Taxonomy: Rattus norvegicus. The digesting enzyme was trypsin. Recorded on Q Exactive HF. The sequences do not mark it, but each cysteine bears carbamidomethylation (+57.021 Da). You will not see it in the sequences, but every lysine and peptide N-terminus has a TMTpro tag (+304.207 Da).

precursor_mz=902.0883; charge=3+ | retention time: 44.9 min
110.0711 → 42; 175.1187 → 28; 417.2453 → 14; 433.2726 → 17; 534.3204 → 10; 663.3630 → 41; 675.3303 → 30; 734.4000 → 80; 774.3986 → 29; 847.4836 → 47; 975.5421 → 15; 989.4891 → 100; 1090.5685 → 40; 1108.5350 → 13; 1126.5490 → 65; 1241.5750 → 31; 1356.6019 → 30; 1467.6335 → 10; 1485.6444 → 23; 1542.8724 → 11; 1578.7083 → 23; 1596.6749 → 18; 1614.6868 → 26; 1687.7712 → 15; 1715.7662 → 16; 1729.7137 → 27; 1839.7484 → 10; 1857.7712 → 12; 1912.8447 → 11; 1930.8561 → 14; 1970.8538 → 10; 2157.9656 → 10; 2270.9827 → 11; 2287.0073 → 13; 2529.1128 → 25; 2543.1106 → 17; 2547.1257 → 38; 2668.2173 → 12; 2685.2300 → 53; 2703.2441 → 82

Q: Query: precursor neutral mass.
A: 2703.243 Da; that is (m/z − 1.00728) times 3.

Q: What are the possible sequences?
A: QTEALQDEEDDHSQVEELER (almost certain)

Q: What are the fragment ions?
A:
* 110.0711 = immonium H
* 175.1187 = y1
* 417.2453 = y3
* 433.2726 = b1
* 534.3204 = b2
* 663.3630 = b3
* 675.3303 = y5
* 734.4000 = b4
* 774.3986 = y6
* 847.4836 = b5
* 975.5421 = b6
* 989.4891 = y8
* 1090.5685 = b7
* 1108.5350 = y9-18
* 1126.5490 = y9
* 1241.5750 = y10
* 1356.6019 = y11
* 1467.6335 = y12-18
* 1485.6444 = y12
* 1578.7083 = b11
* 1596.6749 = y13-18
* 1614.6868 = y13
* 1687.7712 = a12
* 1715.7662 = b12
* 1729.7137 = y14
* 1839.7484 = y15-18
* 1857.7712 = y15
* 1912.8447 = b14-18
* 1930.8561 = b14
* 1970.8538 = y16
* 2270.9827 = b17-17

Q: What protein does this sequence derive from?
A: Pyridoxal-dependent decarboxylase domain-containing protein 1 (Pdxdc1, A0A1W2Q6L1), residues 799 to 818.

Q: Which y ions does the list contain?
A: y1, y3, y5, y6, y8, y9, y10, y11, y12, y13, y14, y15 and y16.

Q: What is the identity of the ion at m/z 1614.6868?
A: m/z 1614.6868 = y13; the last 13 residues (EEDDHSQVEELER), charge 1+.

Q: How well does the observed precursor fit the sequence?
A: m/z calculated: 902.0883. Resulting error: -0.1 ppm.